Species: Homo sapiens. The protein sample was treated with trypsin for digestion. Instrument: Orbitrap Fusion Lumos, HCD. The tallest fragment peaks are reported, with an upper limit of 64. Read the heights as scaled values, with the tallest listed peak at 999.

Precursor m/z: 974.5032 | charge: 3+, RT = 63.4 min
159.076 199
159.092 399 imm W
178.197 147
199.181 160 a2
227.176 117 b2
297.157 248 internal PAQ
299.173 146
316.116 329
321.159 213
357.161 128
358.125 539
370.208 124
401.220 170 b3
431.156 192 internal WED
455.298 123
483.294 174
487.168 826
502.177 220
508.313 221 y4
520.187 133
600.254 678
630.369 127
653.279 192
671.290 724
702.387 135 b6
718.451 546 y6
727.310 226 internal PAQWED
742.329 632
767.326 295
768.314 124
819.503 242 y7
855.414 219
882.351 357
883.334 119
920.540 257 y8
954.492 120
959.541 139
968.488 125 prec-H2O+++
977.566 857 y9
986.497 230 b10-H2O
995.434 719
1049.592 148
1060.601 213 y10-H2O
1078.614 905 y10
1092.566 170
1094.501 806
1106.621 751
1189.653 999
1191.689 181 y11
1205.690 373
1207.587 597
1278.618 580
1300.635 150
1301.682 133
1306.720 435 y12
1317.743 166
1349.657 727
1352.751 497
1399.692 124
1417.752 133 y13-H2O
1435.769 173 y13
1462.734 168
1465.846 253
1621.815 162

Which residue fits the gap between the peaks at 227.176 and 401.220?
Gap: 174.044 | Match: cysteine (C) with propionamide | Residue mass: 174.046

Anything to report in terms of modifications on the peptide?
Yes. To report: propionamide on C3.

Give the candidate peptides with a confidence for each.
LLC(pam)SITGGTSPAQWEDITGTTPLTFIK, probability 90%

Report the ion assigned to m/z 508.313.
m/z 508.313: y4, the last 4 residues (TFIK), charge 1+.